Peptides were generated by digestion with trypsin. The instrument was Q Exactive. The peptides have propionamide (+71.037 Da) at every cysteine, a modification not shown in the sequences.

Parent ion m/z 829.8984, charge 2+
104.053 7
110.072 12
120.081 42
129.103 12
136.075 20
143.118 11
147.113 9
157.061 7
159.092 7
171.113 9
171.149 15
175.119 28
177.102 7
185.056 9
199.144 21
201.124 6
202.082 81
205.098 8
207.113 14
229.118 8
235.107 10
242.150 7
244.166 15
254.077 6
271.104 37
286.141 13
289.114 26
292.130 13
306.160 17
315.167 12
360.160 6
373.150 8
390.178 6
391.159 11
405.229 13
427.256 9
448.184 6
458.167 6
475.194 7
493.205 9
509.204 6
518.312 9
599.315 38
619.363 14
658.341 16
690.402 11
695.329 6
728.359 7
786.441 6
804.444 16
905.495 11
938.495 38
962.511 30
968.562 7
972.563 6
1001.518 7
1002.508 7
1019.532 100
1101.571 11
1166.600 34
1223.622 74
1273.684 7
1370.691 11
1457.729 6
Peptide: SNSFGFGGTNATLVMR [99%]
Mass error: -3.6 ppm
Matched intensity: 63%
Cleavages seen: 14 of 15
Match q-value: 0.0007
Specificity: one end was not made by the enzyme
Residues whose order the peaks leave open: S1-N2
Peak assignments: y1 at 175.119, y2 at 306.160, y3 at 405.229, y4 at 518.312, y5 at 619.363, y6 at 690.402, y7 at 804.444, y8 at 905.495, y9 at 962.511, y10 at 1019.532, y11 at 1166.600, y12 at 1223.622, y13 at 1370.691, y14 at 1457.729, b2 at 202.082, b3 at 289.114, b5 at 493.205, y10-H2O at 1001.518, y10-NH3 at 1002.508, b2-NH3 at 185.056, b3-H2O at 271.104, b5-H2O at 475.194, internal-FG-CO at 177.102, internal-FG at 205.098, internal-SF-CO at 207.113, internal-SF at 235.107, internal-SFG at 292.130, imm M at 104.053, imm F at 120.081